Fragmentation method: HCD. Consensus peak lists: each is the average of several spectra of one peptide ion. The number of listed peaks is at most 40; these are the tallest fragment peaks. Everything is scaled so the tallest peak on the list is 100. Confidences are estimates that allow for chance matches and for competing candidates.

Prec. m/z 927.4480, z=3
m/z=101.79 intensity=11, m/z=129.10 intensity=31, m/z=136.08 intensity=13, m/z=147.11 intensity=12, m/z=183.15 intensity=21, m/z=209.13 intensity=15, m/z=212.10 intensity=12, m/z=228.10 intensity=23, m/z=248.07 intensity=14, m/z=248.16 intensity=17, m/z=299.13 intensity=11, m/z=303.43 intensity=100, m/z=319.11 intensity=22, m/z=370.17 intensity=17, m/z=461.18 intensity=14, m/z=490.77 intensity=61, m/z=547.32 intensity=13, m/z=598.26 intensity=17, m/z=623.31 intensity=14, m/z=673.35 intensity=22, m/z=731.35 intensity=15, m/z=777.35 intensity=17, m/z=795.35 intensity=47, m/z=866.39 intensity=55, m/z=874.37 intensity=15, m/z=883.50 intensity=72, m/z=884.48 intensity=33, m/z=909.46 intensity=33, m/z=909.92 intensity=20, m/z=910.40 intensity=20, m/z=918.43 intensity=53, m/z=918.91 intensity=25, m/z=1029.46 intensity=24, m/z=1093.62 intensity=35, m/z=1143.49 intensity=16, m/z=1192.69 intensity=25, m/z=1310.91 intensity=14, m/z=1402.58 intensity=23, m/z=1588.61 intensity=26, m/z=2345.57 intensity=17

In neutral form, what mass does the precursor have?
M = (m/z − 1.00728) × 3 = 2779.322 Da.

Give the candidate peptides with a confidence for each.
SSAAKVEPLPLVGEGSDNYAGDEM[Oxidation]VTK
Match confidence: 99%

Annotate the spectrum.
b9 883.50, b10 2+ 490.77, y8 866.39, y7 795.35, b11 1093.62, y1-H2O 129.10, b12 1192.69, y9 1029.46, b3-H2O 228.10, y13 1402.58, b7 673.35, y2 248.16, y7-H2O 777.35, y10 1143.49, y7-CH4SO 731.35, y5 623.31, b11 2+ 547.32, immonium Y 136.08, y1 147.11, b4-H2O 299.13

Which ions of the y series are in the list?
y1, y2, y5, y7, y8, y9, y10 and y13.

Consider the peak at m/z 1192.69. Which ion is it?
The ion b12 accounts for m/z 1192.69: the first 12 residues (SSAAKVEPLPLV), charge 1+.

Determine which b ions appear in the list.
b7, b9, b10, b11 and b12.